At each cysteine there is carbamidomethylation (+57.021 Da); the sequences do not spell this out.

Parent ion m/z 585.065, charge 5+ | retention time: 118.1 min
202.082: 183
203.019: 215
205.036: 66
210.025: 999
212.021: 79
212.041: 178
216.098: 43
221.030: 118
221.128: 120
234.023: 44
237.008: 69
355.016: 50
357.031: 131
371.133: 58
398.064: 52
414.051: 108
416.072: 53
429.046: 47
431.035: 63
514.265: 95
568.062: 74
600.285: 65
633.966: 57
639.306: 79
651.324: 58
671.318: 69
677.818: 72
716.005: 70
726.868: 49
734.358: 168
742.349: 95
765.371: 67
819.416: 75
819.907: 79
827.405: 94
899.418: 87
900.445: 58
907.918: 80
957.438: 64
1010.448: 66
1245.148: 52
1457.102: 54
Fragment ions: 514.265 y4, 651.324 y5 +H, 765.371 y6 +N, 677.818 y11²⁺, 734.358 y12²⁺ +L, 827.405 y14²⁺ +SV, 202.082 b2 +SN, 1010.448 b18²⁺, 371.133 b3-NH3
Top hit: SNWEAGNTFTCSVLH(+15.99)EGLHNHHTEK (confidence 0.20); alternatively SNWEAGNTFTCSVLHEGLH(+15.99)NHHTEK (confidence 0.15); alternatively other (confidence 0.65)
These differ only in where the modification sits.
Observed mass: 2920.289 Da

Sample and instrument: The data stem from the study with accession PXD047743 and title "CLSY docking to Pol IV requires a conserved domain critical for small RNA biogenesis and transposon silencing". Biological source: Arabidopsis thaliana. Experimental condition: material: flowers, immunoprecipitated. The protein sample was treated with trypsin for digestion. Mass spectrometer used: Q Exactive.